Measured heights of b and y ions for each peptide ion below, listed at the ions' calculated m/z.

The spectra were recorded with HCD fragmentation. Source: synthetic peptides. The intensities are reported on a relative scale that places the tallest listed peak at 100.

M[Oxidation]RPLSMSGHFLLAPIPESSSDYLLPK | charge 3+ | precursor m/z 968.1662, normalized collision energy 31
pico 147.113 intens. 4 <y1>
pico 244.166 intens. 25 <y2>
pico 304.144 intens. 2 <b2>
pico 357.250 intens. 5 <y3>
pico 470.334 intens. 2 <y4>
pico 507.236 intens. 100 <b9^2+>
pico 580.771 intens. 90 <b10^2+>
pico 618.311 intens. 8 <y11^2+>
pico 633.397 intens. 5 <y5>
pico 637.313 intens. 71 <b11^2+>
pico 693.855 intens. 30 <b12^2+>
pico 729.373 intens. 19 <b13^2+>
pico 732.353 intens. 3 <b6>
pico 777.900 intens. 3 <b14^2+>
pico 819.385 intens. 3 <b7>
pico 834.442 intens. 7 <b15^2+>
pico 835.456 intens. 5 <y7>
pico 876.407 intens. 24 <b8>
pico 1009.520 intens. 5 <y9>
pico 1013.466 intens. 8 <b9>
pico 1135.551 intens. 4 <b21^2+>
pico 1138.563 intens. 3 <y10>
pico 1160.534 intens. 5 <b10>
pico 1235.615 intens. 25 <y11>
pico 1273.618 intens. 4 <b11>
pico 1273.625 intens. 4 <b23^2+>
pico 1348.699 intens. 2 <y12>
pico 1445.752 intens. 22 <y13>
pico 1457.739 intens. 6 <b13>
pico 1516.789 intens. 7 <y14>
pico 1629.873 intens. 2 <y15>

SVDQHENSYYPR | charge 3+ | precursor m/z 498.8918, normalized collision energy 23
pico 175.119 intens. 1 <y1>
pico 187.108 intens. 20 <b2>
pico 218.121 intens. 1 <y3^2+>
pico 272.172 intens. 9 <y2>
pico 284.130 intens. 1 <b5^2+>
pico 299.653 intens. 1 <y4^2+>
pico 302.135 intens. 1 <b3>
pico 343.169 intens. 1 <y5^2+>
pico 348.651 intens. 1 <b6^2+>
pico 405.672 intens. 1 <b7^2+>
pico 435.235 intens. 11 <y3>
pico 449.188 intens. 2 <b8^2+>
pico 530.720 intens. 1 <b9^2+>
pico 533.241 intens. 8 <y8^2+>
pico 597.270 intens. 5 <y9^2+>
pico 598.298 intens. 5 <y4>
pico 654.784 intens. 100 <y10^2+>
pico 685.330 intens. 3 <y5>
pico 696.295 intens. 1 <b6>
pico 704.318 intens. 4 <y11^2+>
pico 799.373 intens. 2 <y6>
pico 810.338 intens. 1 <b7>
pico 897.370 intens. 1 <b8>
pico 928.416 intens. 1 <y7>
pico 1060.433 intens. 1 <b9>
pico 1065.475 intens. 1 <y8>

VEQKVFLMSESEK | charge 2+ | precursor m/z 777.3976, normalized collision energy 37
pico 147.113 intens. 38 <y1>
pico 229.118 intens. 48 <b2>
pico 276.155 intens. 13 <y2>
pico 357.177 intens. 34 <b3>
pico 363.187 intens. 75 <y3>
pico 579.262 intens. 63 <y5>
pico 584.340 intens. 16 <b5>
pico 710.303 intens. 51 <y6>
pico 823.387 intens. 47 <y7>
pico 970.455 intens. 100 <y8>
pico 1069.523 intens. 76 <y9>
pico 1197.618 intens. 31 <y10>

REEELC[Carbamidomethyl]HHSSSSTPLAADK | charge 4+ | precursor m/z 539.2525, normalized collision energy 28
pico 147.113 intens. 7 <y1>
pico 262.140 intens. 3 <y2>
pico 307.679 intens. 100 <y6^2+>
pico 333.177 intens. 7 <y3>
pico 358.203 intens. 5 <y7^2+>
pico 404.214 intens. 34 <y4>
pico 422.516 intens. 5 <b10^3+>
pico 445.235 intens. 3 <y9^2+>
pico 451.526 intens. 8 <b11^3+>
pico 480.537 intens. 5 <b12^3+>
pico 514.220 intens. 4 <b13^3+>
pico 517.298 intens. 21 <y5>
pico 544.236 intens. 3 <b4>
pico 546.238 intens. 7 <b8^2+>
pico 589.754 intens. 6 <b9^2+>
pico 614.351 intens. 87 <y6>
pico 633.270 intens. 4 <b10^2+>
pico 657.320 intens. 4 <b5>
pico 676.786 intens. 14 <b11^2+>
pico 715.398 intens. 2 <y7>
pico 720.302 intens. 21 <b12^2+>
pico 770.826 intens. 18 <b13^2+>
pico 817.351 intens. 2 <b6>
pico 954.410 intens. 2 <b7>

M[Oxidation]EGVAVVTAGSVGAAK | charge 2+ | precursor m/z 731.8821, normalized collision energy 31
pico 147.113 intens. 4 <y1>
pico 218.150 intens. 7 <y2>
pico 277.085 intens. 76 <b2>
pico 289.187 intens. 5 <y3>
pico 334.107 intens. 66 <b3>
pico 346.208 intens. 26 <y4>
pico 433.175 intens. 46 <b4>
pico 445.277 intens. 12 <y5>
pico 504.212 intens. 29 <b5>
pico 532.309 intens. 8 <y6>
pico 589.330 intens. 30 <y7>
pico 603.281 intens. 16 <b6>
pico 660.367 intens. 23 <y8>
pico 702.349 intens. 5 <b7>
pico 761.415 intens. 70 <y9>
pico 803.397 intens. 1 <b8>
pico 860.484 intens. 93 <y10>
pico 874.434 intens. 2 <b9>
pico 959.552 intens. 57 <y11>
pico 1030.589 intens. 100 <y12>
pico 1129.658 intens. 11 <y13>
pico 1186.679 intens. 23 <y14>
pico 1315.722 intens. 2 <y15>

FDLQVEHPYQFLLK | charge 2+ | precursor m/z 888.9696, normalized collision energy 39
pico 147.113 intens. 60 <y1>
pico 260.197 intens. 40 <y2>
pico 263.103 intens. 100 <b2>
pico 373.281 intens. 12 <y3>
pico 376.187 intens. 36 <b3>
pico 435.211 intens. 1 <b7^2+>
pico 504.245 intens. 26 <b4>
pico 520.349 intens. 17 <y4>
pico 565.269 intens. 2 <b9^2+>
pico 603.314 intens. 12 <b5>
pico 629.299 intens. 1 <b10^2+>
pico 648.408 intens. 11 <y5>
pico 732.356 intens. 9 <b6>
pico 811.471 intens. 10 <y6>
pico 869.415 intens. 30 <b7>
pico 908.524 intens. 40 <y7>
pico 966.468 intens. 3 <b8>
pico 1045.583 intens. 6 <y8>
pico 1129.531 intens. 8 <b9>
pico 1174.625 intens. 5 <y9>
pico 1257.590 intens. 19 <b10>
pico 1273.694 intens. 5 <y10>
pico 1404.658 intens. 6 <b11>

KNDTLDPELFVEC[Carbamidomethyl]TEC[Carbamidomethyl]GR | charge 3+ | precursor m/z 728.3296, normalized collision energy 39
pico 175.119 intens. 100 <y1>
pico 230.114 intens. 4 <b4^2+>
pico 232.140 intens. 24 <y2>
pico 358.172 intens. 12 <b3>
pico 391.650 intens. 6 <y6^2+>
pico 392.171 intens. 53 <y3>
pico 392.695 intens. 4 <b7^2+>
pico 457.217 intens. 4 <b8^2+>
pico 459.220 intens. 6 <b4>
pico 521.214 intens. 33 <y4>
pico 572.304 intens. 18 <b5>
pico 622.261 intens. 56 <y5>
pico 687.331 intens. 80 <b6>
pico 701.348 intens. 3 <b12^2+>
pico 782.292 intens. 73 <y6>
pico 896.409 intens. 3 <b15^2+>
pico 911.335 intens. 92 <y7>
pico 913.426 intens. 64 <b8>
pico 1010.403 intens. 41 <y8>
pico 1026.510 intens. 34 <b9>
pico 1157.471 intens. 18 <y9>
pico 1173.579 intens. 9 <b10>
pico 1270.555 intens. 3 <y10>

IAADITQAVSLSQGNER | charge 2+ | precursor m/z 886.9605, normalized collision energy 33
pico 175.119 intens. 11 <y1>
pico 185.128 intens. 27 <b2>
pico 256.166 intens. 8 <b3>
pico 304.162 intens. 2 <y2>
pico 371.193 intens. 54 <b4>
pico 418.204 intens. 5 <y3>
pico 475.226 intens. 15 <y4>
pico 484.277 intens. 8 <b5>
pico 585.324 intens. 4 <b6>
pico 603.284 intens. 11 <y5>
pico 690.317 intens. 45 <y6>
pico 713.383 intens. 5 <b7>
pico 784.420 intens. 7 <b8>
pico 803.401 intens. 23 <y7>
pico 883.488 intens. 2 <b9>
pico 890.433 intens. 100 <y8>
pico 989.501 intens. 61 <y9>
pico 1060.538 intens. 66 <y10>
pico 1188.597 intens. 39 <y11>
pico 1289.644 intens. 71 <y12>
pico 1402.729 intens. 7 <y13>
pico 1517.755 intens. 6 <y14>
pico 1588.792 intens. 2 <y15>

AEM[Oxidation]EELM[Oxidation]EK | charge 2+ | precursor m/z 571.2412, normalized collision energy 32
pico 147.113 intens. 19 <y1>
pico 201.087 intens. 100 <b2>
pico 276.155 intens. 27 <y2>
pico 333.162 intens. 1 <y5^2+>
pico 348.122 intens. 27 <b3>
pico 397.684 intens. 2 <y6^2+>
pico 423.191 intens. 59 <y3>
pico 471.201 intens. 72 <y7^2+>
pico 477.165 intens. 7 <b4>
pico 535.723 intens. 8 <y8^2+>
pico 536.275 intens. 73 <y4>
pico 606.208 intens. 5 <b5>
pico 665.317 intens. 65 <y5>
pico 719.292 intens. 3 <b6>
pico 794.360 intens. 91 <y6>
pico 866.327 intens. 1 <b7>
pico 941.395 intens. 64 <y7>
pico 1070.438 intens. 2 <y8>

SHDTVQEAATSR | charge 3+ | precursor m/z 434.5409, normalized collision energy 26
pico 175.119 intens. 6 <y1>
pico 217.622 intens. 1 <y4^2+>
pico 225.098 intens. 10 <b2>
pico 262.151 intens. 9 <y2>
pico 270.624 intens. 2 <b5^2+>
pico 334.654 intens. 5 <b6^2+>
pico 340.125 intens. 7 <b3>
pico 363.199 intens. 34 <y3>
pico 381.691 intens. 1 <y7^2+>
pico 399.175 intens. 7 <b7^2+>
pico 434.236 intens. 100 <y4>
pico 434.693 intens. 6 <b8^2+>
pico 441.173 intens. 28 <b4>
pico 505.273 intens. 43 <y5>
pico 539.262 intens. 1 <y10^2+>
pico 540.241 intens. 35 <b5>
pico 634.315 intens. 43 <y6>
pico 668.300 intens. 19 <b6>
pico 762.374 intens. 5 <y7>
pico 797.342 intens. 16 <b7>
pico 868.380 intens. 2 <b8>

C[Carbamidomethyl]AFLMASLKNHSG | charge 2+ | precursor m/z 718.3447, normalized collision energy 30
pico 163.071 intens. 2 <y2>
pico 232.075 intens. 56 <b2>
pico 300.130 intens. 8 <y3>
pico 379.143 intens. 100 <b3>
pico 407.214 intens. 1 <y8^2+>
pico 414.173 intens. 11 <y4>
pico 472.735 intens. 2 <y9^2+>
pico 492.228 intens. 17 <b4>
pico 529.277 intens. 3 <y10^2+>
pico 542.268 intens. 13 <y5>
pico 602.811 intens. 5 <y11^2+>
pico 637.313 intens. 5 <b11^2+>
pico 638.329 intens. 3 <y12^2+>
pico 655.352 intens. 8 <y6>
pico 680.829 intens. 3 <b12^2+>
pico 694.305 intens. 3 <b6>
pico 742.384 intens. 20 <y7>
pico 813.421 intens. 32 <y8>
pico 944.462 intens. 33 <y9>
pico 1057.546 intens. 19 <y10>
pico 1136.559 intens. 3 <b10>
pico 1204.614 intens. 12 <y11>

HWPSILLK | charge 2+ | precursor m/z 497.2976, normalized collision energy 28
pico 147.113 intens. 14 <y1>
pico 260.197 intens. 9 <y2>
pico 324.146 intens. 71 <b2>
pico 367.703 intens. 2 <b6^2+>
pico 373.281 intens. 4 <y3>
pico 428.768 intens. 5 <y7^2+>
pico 486.365 intens. 1 <y4>
pico 508.230 intens. 1 <b4>
pico 573.397 intens. 2 <y5>
pico 621.314 intens. 9 <b5>
pico 670.450 intens. 100 <y6>
pico 734.398 intens. 17 <b6>
pico 847.482 intens. 9 <b7>
pico 856.529 intens. 32 <y7>

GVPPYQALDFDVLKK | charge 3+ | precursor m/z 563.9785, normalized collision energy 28
pico 147.113 intens. 3 <y1>
pico 157.097 intens. 12 <b2>
pico 244.184 intens. 2 <y4^2+>
pico 254.150 intens. 1 <b3>
pico 275.208 intens. 3 <y2>
pico 301.697 intens. 1 <y5^2+>
pico 375.231 intens. 12 <y6^2+>
pico 388.292 intens. 4 <y3>
pico 432.745 intens. 3 <y7^2+>
pico 487.360 intens. 7 <y4>
pico 489.287 intens. 1 <y8^2+>
pico 524.805 intens. 1 <y9^2+>
pico 588.835 intens. 1 <y10^2+>
pico 602.387 intens. 7 <y5>
pico 670.366 intens. 6 <y11^2+>
pico 718.893 intens. 18 <y12^2+>
pico 749.456 intens. 7 <y6>
pico 767.419 intens. 100 <y13^2+>
pico 864.483 intens. 8 <y7>
pico 977.567 intens. 1 <y8>
pico 1176.662 intens. 1 <y10>